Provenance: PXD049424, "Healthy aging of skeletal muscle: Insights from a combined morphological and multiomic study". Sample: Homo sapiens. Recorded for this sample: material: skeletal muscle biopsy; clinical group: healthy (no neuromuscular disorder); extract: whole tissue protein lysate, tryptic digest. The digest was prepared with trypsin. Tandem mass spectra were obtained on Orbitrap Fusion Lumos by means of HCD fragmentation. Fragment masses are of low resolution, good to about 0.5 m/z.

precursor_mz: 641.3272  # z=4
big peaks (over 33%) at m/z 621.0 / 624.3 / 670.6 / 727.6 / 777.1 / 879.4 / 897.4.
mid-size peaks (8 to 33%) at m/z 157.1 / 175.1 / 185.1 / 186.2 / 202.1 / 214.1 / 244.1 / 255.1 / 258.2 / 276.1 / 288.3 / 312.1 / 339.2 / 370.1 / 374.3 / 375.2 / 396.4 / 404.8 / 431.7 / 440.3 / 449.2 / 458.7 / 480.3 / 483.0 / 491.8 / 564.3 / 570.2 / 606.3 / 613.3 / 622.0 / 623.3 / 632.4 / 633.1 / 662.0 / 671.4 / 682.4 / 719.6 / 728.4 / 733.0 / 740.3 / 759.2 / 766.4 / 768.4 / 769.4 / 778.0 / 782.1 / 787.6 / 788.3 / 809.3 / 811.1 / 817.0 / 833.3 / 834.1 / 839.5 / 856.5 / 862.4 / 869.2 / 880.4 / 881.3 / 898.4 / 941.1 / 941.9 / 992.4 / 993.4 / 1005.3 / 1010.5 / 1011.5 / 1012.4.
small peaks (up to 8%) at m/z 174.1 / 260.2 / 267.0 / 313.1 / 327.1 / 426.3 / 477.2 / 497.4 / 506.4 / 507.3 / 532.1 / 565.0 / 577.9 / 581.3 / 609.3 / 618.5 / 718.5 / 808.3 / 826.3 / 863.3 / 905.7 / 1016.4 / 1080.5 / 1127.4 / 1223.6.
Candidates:
* NSSGHAQGSAIVNVLDRPGPCQNLK 0.99
PTMs: none
Calculated mass: 2561.2769 Da
Error: +1.1 ppm
Share of listed intensity explained: 43%
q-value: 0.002
Source protein: Titin (TTN, Q8WZ42)
Protein positions: 18912-18936
Protein's organism: Homo sapiens
Neutral mass: 2561.280 Da
Order taken from the database: S3-A6, G8-S9, V14-L15, D16-R17, P18-Q22, L24-K25
Peak labels:
174.1: a(2)
185.1: b(2)-17
202.1: b(2)
260.2: y(2)
374.3: y(3)
449.2: b(10)(2+)
621.0: y(11)(2+) or b(19)(3+)
670.6: y(12)(2+)
682.4: b(7)
727.6: y(13)(2+)
777.1: y(14)(2+)
808.3: b(9)-18
809.3: b(9)-17
817.0: y(24)(3+)
826.3: b(9)
856.5: y(8)
869.2: y(16)(2+)
879.4: b(10)-18
897.4: b(10)
898.4: b(10) M+1
941.1: y(18)(2+)
992.4: b(11)-18
993.4: b(11)-17
1005.3: y(19)(2+)
1010.5: b(11)
1011.5: b(11) M+1
1127.4: y(10)